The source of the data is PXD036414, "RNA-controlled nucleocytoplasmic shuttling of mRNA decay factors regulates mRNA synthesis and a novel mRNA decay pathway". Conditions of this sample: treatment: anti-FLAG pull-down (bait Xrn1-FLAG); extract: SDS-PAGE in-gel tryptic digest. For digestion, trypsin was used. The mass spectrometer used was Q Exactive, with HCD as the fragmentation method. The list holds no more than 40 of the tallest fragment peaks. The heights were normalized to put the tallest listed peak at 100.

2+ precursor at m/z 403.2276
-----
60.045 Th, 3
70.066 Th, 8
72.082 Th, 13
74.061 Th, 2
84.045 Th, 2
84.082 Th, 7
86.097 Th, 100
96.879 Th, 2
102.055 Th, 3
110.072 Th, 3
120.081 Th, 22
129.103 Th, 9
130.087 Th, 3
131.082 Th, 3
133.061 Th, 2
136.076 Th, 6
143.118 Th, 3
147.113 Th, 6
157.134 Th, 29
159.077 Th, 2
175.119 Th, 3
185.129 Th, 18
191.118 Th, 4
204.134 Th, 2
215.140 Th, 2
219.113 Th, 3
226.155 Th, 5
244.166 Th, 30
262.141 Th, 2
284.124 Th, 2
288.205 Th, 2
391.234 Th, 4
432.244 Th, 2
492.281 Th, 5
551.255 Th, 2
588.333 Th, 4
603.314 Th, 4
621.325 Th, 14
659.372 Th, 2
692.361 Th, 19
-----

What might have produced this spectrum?
LAETFPK, firm, 99%

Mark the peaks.
P immonium 70.066
T immonium 74.061
E-H2O immonium 84.045
K-NH3 immonium 84.082
L/I immonium 86.097
E immonium 102.055
F immonium 120.081
y1-H2O 129.103
y1-NH3 130.087
y1 147.113
a2 157.134
b2 185.129
y2-H2O 226.155
y2 244.166
y3 391.234
y4 492.281
y5-H2O 603.314
y5 621.325
y6 692.361

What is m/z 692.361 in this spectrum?
The peak at m/z 692.361 is the ion y6, which here means the last 6 residues (AETFPK), charge 1+.

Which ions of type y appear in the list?
y1, y2, y3, y4, y5 and y6.